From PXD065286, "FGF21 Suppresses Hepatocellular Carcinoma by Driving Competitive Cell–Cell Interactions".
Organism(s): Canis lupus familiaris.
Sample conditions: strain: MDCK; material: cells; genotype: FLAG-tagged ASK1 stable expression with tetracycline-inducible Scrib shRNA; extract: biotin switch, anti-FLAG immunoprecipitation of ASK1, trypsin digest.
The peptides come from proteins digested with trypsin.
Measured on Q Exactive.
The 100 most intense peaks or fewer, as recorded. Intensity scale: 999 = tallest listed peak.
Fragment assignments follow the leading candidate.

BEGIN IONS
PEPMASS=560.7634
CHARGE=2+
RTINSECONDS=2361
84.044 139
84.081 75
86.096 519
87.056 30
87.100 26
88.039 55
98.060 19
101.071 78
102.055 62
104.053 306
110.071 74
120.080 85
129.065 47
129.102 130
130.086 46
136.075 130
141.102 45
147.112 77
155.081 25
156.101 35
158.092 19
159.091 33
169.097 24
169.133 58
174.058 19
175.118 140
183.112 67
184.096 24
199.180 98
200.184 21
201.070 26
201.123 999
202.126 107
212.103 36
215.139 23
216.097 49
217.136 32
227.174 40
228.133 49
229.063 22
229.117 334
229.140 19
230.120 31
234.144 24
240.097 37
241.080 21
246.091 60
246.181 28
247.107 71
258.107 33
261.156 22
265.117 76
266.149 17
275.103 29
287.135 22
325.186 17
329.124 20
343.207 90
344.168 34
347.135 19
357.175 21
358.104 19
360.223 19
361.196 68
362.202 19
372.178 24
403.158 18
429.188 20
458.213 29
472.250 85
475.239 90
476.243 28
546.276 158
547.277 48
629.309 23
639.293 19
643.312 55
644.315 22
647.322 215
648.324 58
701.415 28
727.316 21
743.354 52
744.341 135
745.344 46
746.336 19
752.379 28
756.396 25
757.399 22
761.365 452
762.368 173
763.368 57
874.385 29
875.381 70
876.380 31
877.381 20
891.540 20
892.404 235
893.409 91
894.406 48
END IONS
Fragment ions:
175.12  y1
361.20  y2
475.24  y3
546.28  y4
647.32  y5
761.37  y6
892.40  y7
229.12  b2
158.09  y1-NH3
344.17  y2-NH3
458.21  y3-NH3
629.31  y5-H2O
743.35  y6-H2O
744.34  y6-NH3
372.18  y6-H2O++
875.38  y7-NH3
88.04  a1
201.12  a2
216.10  internal NT
246.09  internal MN
287.14  internal NTA
329.12  internal MNT-H2O
347.14  internal MNT
86.10  immonium L/I
87.06  immonium N
104.05  immonium M
159.09  immonium W
87.10  immonium L/I M+1
202.13  a2 M+1
230.12  b2 M+1
362.20  y2 M+1
476.24  y3 M+1
547.28  y4 M+1
648.32  y5 M+1
745.34  y6-NH3 M+1
762.37  y6 M+1
763.37  y6 M+2
876.38  y7-NH3 M+1
877.38  y7-NH3 M+2
893.41  y7 M+1
894.41  y7 M+2
Proposed peptide: DLMNTANWR
Est. probability: 99%
Mods: none | Calculated monoisotopic mass: 1119.5131 Da | Error: -0.8 ppm | Share of listed intensity explained: 66% | Bonds covered: 7 of 8 | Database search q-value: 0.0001
Likely interfering peptide: VQEQVQTLLGQDPAR, 3+, precursor 561.30. Ions: b2 228.13, y3 343.21, b3 357.18, y6 643.31, y7 756.40